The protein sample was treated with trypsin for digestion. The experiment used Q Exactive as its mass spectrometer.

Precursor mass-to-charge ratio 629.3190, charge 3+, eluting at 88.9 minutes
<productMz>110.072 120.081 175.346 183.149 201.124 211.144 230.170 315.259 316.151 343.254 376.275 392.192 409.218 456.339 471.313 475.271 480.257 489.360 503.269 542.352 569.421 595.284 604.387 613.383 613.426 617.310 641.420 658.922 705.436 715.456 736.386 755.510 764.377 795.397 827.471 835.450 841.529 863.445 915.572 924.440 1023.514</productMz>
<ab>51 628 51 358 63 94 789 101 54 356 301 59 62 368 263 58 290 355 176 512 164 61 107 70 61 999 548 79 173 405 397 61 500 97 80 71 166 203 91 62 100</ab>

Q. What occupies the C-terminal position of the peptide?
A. R, arginine.

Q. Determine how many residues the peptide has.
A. 15 residues.

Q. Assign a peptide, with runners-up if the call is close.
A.
* [TMT6plex]-GSENFVVESLDASFR (prob. 99%)

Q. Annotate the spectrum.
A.
- 409.218: y3
- 480.257: y4
- 595.284: y5
- 795.397: y7
- 924.440: y8
- 1023.514: y9
- 503.269: b3
- 617.310: b4
- 764.377: b5
- 863.445: b6
- 392.192: y3-NH3
- 475.271: a3
- 736.386: a5
- 835.450: a6
- 316.151: int VES
- 120.081: imm. F
- 230.170: cleaved tag
Likely also present: [TMT6plex]-LQAVLSQPLTDLK[TMT6plex] [z=3] - y1 376.275, b2 471.313, y2 489.360, b3 542.352, y3 604.387, b4 641.420, y4 705.436, b6 841.529, y6 915.572